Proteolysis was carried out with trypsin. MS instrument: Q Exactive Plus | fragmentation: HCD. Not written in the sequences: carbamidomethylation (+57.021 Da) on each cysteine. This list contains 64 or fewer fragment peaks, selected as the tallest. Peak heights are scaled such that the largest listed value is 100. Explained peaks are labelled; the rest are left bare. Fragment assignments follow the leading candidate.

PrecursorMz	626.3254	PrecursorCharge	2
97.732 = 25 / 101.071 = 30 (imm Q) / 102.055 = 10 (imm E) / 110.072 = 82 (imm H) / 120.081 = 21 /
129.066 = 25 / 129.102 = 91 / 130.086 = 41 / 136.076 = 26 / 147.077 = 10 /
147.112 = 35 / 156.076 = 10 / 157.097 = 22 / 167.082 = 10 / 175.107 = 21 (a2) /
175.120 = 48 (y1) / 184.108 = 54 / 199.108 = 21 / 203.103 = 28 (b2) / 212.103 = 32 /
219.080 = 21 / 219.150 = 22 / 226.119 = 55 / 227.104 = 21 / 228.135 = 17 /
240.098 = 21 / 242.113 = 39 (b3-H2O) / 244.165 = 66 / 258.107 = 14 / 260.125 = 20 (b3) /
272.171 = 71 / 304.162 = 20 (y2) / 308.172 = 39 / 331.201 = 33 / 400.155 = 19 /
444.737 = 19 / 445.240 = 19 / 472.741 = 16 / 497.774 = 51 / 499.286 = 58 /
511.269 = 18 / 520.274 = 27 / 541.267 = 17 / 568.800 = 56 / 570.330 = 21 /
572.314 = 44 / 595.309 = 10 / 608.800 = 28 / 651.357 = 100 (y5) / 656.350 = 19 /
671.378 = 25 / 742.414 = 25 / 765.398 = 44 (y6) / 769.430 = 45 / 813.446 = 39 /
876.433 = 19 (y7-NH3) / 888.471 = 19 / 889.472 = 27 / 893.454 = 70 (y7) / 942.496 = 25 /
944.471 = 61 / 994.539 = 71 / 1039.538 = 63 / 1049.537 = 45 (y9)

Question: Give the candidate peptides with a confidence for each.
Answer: TTGVQNPHIER
Certainty: 0.98
Probable co-eluting peptide: NPPEAATAPASPK/2 at m/z 625.82, with y1 147.11, b2 212.10, y2 244.17, y5 499.29, y7 671.38, y8 742.41, y9 813.45, y10 942.50, y11 1039.54